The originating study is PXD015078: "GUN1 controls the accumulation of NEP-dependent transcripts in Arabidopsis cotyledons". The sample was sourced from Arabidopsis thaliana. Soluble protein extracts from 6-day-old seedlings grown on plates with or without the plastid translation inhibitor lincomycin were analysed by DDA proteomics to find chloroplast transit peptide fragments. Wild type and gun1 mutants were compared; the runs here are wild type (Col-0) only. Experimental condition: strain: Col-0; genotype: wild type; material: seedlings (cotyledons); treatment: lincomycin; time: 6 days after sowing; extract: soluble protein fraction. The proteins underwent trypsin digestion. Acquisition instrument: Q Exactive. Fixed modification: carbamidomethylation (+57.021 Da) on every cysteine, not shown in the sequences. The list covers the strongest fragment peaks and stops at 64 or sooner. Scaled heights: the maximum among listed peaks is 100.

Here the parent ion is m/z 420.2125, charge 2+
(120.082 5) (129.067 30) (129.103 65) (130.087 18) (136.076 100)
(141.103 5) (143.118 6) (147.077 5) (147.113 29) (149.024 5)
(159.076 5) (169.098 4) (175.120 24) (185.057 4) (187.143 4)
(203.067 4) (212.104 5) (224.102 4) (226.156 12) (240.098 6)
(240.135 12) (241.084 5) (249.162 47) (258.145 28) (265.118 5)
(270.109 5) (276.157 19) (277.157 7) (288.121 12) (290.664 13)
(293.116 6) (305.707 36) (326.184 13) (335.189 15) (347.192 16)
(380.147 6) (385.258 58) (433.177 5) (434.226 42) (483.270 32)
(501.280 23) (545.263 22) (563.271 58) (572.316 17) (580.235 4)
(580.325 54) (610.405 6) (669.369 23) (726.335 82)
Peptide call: IYESAEK, 99%
Modifications: none | Molecular formula: C37H58N8O14 | Calculated mass: 838.4072 Da | Precursor mass error: +3.8 ppm | Matched intensity: 57% | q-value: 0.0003 | Neutral mass: 838.410 Da | Order not fixed by the main ion series: none
Fragment assignments:
y1	147.113
y2	276.157
y3	347.192
y4	434.226
y5	563.271
y6	726.335
b2	277.157
y1-H2O	129.103
y1-NH3	130.087
y2-H2O	258.145
y5-H2O	545.263
a2	249.162
internal-SA	159.076
internal-YE-CO	265.118
internal-ESA-H2O	270.109
internal-ESA	288.121
internal-YE	293.116
internal-YES	380.147
imm(Y)	136.076